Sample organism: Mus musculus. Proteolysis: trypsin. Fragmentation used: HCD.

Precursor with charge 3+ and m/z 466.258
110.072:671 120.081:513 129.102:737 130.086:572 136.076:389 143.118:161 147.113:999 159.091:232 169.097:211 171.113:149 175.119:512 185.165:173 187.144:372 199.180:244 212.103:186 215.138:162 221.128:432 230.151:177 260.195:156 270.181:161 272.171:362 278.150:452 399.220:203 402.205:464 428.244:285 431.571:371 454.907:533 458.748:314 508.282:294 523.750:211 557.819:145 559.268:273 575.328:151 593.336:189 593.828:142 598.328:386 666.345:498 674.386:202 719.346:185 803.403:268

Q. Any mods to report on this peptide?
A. No, none to report.

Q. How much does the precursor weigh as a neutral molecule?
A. The expression (m/z − 1.00728) × 3 evaluates to 1395.752 Da.

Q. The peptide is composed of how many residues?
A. The peptide has 13 residues.

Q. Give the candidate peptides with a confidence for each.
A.
* NPAVVLHGYEAVK - high, 99%

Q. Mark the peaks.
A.
mz,ion
147.113,y1
666.345,y6
803.403,y7
402.205,y7 2+
458.748,y8 2+
508.282,y9 2+
557.819,y10 2+
593.336,y11 2+
428.244,y12 3+
212.103,b2
129.102,y1-H2O
130.086,y1-NH3
143.118,int. AV-CO
169.097,int. PA
171.113,int. AV
270.181,int. AVV
110.072,immonium H
136.076,immonium Y